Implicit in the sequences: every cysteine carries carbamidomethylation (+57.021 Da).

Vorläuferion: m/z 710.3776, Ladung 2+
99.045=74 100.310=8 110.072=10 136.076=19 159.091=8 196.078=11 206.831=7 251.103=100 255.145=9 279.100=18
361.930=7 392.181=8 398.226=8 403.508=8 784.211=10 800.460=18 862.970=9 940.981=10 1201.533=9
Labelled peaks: 251.10 = a2, 136.08 = immonium Y, 279.10 = b2, 800.46 = y8, 255.15 = y2-NH3, 392.18 = b3
Sequence: DYIDISVAVATPR (90%)
Modifications: none
Molecular formula: C63H102N16O21
Monoisotopic mass: 1418.7405 Da
Precursor error: +0.1 ppm
Backbone bonds with an ion: 3 of 12
Protein match: Dihydrolipoyllysine-residue succinyltransferase component of 2-oxoglutarate dehydrogenase complex, mitochondrial (Dlst, Q9D2G2)
Position in protein: 314-326
Protein's organism: Mus musculus
Observed mass: 1418.741 Da

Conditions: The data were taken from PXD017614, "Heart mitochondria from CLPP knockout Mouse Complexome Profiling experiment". The biological material was derived from Mus musculus. Enzymatic digestion was performed using trypsin. The instrument used was Q Exactive. These are deconvoluted peaks, so an ion of higher charge, the precursor included, can appear at its 1+ m/z.